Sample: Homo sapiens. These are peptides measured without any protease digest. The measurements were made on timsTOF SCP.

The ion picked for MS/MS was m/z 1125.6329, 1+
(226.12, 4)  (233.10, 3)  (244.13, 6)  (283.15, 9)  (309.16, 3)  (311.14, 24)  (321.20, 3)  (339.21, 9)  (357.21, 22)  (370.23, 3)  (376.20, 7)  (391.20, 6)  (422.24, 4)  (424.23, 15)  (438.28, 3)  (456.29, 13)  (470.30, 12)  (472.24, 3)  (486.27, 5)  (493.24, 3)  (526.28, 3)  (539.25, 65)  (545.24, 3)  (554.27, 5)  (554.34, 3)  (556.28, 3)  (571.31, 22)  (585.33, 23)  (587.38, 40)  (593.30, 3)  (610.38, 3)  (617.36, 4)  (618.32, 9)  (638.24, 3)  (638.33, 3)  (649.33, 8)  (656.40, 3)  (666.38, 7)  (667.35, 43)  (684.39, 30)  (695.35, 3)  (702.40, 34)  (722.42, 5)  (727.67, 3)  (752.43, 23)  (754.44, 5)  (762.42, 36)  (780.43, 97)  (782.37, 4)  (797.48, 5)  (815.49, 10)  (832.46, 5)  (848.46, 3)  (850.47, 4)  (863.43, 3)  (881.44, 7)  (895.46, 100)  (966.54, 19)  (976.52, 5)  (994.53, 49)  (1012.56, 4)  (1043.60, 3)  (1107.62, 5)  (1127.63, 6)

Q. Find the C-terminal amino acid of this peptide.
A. That is leucine or isoleucine (L/I).

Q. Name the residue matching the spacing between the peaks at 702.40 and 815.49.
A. The distance between the peaks is 113.09, which fits the residue mass of leucine or isoleucine (L/I), 113.08.

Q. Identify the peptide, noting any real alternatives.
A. YFLDKIDVI
Probability: 0.99

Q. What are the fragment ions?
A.
ion	m/z
internal DK	244.13
a2	283.15
b2	311.14
internal LDK	357.21
b3	424.23
internal KIDV	456.29
internal LDKI	470.30
internal DKID	472.24
b4	539.25
y5	587.38
b5-H2O	649.33
b5	667.35
y6-H2O	684.39
y6	702.40
a6	752.43
b6-H2O	762.42
b6	780.43
y7-H2O	797.48
y7	815.49
b7	895.46
a8	966.54
b8-H2O	976.52
b8	994.53
parent-H2O	1107.62

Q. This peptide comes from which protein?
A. Guanine nucleotide-binding protein G(s) subunit alpha isoforms short (GNAS, P63092), residues 177 to 185.